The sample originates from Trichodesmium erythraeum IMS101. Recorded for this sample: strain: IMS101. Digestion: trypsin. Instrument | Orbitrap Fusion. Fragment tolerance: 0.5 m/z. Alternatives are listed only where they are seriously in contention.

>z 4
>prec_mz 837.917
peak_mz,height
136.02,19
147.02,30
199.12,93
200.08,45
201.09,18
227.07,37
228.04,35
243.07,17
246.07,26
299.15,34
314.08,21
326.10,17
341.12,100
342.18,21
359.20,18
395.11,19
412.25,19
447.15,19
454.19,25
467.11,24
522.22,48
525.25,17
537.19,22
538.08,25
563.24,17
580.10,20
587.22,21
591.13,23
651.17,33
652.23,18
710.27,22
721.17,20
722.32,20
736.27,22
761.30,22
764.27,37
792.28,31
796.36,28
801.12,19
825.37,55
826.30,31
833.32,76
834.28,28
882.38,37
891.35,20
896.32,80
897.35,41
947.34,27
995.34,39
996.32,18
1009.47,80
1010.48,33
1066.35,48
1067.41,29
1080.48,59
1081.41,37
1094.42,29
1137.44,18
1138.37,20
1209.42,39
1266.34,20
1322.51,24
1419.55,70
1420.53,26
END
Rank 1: LINLAAAEGHPSAVMDMSFANQALAC(pam)EYLVK - 70%; alternatively another sequence or form - 30%
Peaks accounted for:
b3	341.12
a2	199.12
y8	1009.47
y7	896.32
y9	1080.48
y6	825.37
y4	522.22
y7 13C	897.35
y9 13C	1081.41
b2	227.07
y5	651.17
y8 13C	1010.48
y6 13C	826.30
y1	147.02
b8	796.36
y2	246.07
b4	454.19
y11	1322.51
immonium Y	136.02
y5 13C	652.23
y3	359.20
b5	525.25
y5 2+	326.10